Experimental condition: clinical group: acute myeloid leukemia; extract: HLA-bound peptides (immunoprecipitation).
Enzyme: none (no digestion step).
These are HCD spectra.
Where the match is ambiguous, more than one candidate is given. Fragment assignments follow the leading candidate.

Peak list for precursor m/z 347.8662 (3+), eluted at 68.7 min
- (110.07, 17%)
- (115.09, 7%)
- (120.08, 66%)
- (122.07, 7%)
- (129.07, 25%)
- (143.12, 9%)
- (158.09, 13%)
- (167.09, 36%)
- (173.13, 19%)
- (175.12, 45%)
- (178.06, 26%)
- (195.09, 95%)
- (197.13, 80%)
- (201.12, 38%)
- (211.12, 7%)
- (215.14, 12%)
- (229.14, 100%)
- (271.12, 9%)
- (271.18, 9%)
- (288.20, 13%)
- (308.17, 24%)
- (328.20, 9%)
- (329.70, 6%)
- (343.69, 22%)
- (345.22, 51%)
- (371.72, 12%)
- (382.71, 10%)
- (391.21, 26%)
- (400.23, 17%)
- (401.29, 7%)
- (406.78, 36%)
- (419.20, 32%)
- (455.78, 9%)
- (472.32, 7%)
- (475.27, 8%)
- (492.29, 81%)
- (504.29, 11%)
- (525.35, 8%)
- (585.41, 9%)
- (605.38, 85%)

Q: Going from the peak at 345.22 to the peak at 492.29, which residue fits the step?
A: The two peaks differ by 147.07; this matches phenylalanine (F), residue mass 147.07.

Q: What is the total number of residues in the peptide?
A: The peptide has 9 residues.

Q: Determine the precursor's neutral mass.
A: With 1.00728 as the proton mass, (m/z − 1.00728) × 3 = 1040.577 Da.

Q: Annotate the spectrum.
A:
* 195.09 = internal GH
* 605.38 = y5
* 492.29 = y4
* 120.08 = immonium F
* 345.22 = y3
* 175.12 = y1
* 167.09 = internal GH-CO
* 419.20 = b4-H2O
* 308.17 = internal IGH
* 400.23 = y7²⁺
* 110.07 = immonium H
* 158.09 = y1-NH3
* 288.20 = y2
* 215.14 = a2
* 371.72 = y6²⁺
* 271.18 = y2-NH3
* 328.20 = y3-NH3
* 475.27 = y4-NH3

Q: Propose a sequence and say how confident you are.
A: EIGHIFGLR - 99%